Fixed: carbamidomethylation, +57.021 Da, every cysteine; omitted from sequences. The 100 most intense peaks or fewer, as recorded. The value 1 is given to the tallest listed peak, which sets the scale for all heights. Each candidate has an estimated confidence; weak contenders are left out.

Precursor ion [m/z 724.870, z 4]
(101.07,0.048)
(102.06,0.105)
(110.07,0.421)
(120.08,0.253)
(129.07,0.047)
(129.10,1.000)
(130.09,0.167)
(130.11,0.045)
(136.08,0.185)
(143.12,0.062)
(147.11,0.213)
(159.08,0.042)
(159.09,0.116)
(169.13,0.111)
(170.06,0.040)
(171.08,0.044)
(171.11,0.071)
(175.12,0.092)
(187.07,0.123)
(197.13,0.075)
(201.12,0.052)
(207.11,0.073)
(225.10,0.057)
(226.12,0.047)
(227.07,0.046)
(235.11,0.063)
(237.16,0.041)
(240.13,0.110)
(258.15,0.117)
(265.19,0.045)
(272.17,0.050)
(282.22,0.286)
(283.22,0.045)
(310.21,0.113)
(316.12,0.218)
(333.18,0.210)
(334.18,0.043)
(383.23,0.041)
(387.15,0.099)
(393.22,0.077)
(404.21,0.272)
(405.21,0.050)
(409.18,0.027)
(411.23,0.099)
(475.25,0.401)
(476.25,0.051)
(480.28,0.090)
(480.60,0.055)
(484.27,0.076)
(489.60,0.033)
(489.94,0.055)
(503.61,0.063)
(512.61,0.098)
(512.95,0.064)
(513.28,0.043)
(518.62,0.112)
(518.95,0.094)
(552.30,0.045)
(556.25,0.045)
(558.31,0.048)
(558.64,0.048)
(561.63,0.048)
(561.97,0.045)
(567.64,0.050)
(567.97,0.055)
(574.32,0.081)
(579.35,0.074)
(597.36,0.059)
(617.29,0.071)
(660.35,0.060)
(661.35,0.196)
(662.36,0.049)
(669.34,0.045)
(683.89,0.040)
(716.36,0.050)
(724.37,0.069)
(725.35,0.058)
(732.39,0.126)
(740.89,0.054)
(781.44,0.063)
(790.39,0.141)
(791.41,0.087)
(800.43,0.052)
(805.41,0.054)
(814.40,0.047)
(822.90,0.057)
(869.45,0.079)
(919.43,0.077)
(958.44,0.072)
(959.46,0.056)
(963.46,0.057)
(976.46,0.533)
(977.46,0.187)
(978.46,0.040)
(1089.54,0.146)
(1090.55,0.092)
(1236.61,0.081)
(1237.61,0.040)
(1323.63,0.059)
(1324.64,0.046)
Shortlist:
  (carb)-M(ox)LISSIKEKYPSHSFIGEESVAAGEK (prob. 90%)
PTMs: carbamylation on the N-terminus and oxidation on M1 | Share of listed intensity explained: 57% | Bonds covered: 13 of 25 | Protein match: Inositol monophosphatase 1 (IMPA1, P29218) | Residues: 53-78 | Residues the ladder does not order: M1-Y10, P11-H13, G24-E25
Ions assigned: 102.06 imm(E), 110.07 imm(H), 120.08 imm(F), 129.10 y1-H2O, 130.09 y1-NH3, 130.11 y1-H2O isotope, 136.08 imm(Y), 147.11 y1, 240.13 b2-CH4SO, 258.15 y2-H2O, 316.12 GEE internal, 333.18 y3, 334.18 y3 isotope, 404.21 y4, 405.21 SFIG internal, 409.18 PSHS internal, 475.25 y5, 476.25 KYPS internal, 556.25 PSHSF internal, 574.32 y6, 661.35 y7, 662.36 y7 isotope, 669.34 PSHSFI internal, 790.39 y8, 822.90 y16(2+), 919.43 y9, 958.44 y10-H2O, 976.46 y10, 977.46 y10 isotope, 978.46 y10 2nd isotope, 1089.54 y11, 1090.55 y11 isotope, 1236.61 y12, 1237.61 y12 isotope, 1323.63 y13, 1324.64 y13 isotope

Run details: Species: Homo sapiens. Conditions of this sample: material: peripheral blood mononuclear cells; treatment: untreated control; extract: cytoplasmic proteins; method: LC-MS/MS, Q Exactive. Proteolytic enzyme: trypsin. The spectra were recorded with HCD fragmentation.